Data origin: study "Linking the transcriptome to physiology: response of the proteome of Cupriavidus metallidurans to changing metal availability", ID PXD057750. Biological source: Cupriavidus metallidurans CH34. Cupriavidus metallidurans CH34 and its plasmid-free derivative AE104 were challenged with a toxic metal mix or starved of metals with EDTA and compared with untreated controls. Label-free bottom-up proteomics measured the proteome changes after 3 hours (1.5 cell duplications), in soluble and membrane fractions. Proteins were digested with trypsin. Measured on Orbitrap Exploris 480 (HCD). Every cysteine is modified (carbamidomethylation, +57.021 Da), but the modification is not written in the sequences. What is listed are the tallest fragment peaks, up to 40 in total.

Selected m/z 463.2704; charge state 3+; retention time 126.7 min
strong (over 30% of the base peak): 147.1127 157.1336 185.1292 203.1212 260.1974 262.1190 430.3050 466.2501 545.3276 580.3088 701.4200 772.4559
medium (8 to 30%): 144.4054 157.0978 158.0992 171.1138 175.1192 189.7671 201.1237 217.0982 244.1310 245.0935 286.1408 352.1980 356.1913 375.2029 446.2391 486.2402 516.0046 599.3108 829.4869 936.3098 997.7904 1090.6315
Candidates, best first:
- AIFNLGAGVDGILK (confidence 99%)
Formula: C64H106N16O18; Error: +1.6 ppm; Cleavages seen: 9 of 13; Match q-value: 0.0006; Protein: 2-ketoacid reductase (ycdW, Q1LS72); Species: Cupriavidus metallidurans; Stretches of unproven order: A1-I2, F3-N4, G8-V9, G11-I12
Fragment matches:
mz,ion
147.11,y1
260.20,y2
430.31,y4
545.33,y5
701.42,y7
772.46,y8
829.49,y9
185.13,b2
446.24,b4
599.31,b6-NH3
157.13,a2
157.10,int(GV)
171.11,int(LG)
262.12,int(FN)
286.14,int(DGI)
356.19,int(NLGA)
375.20,int(IFN)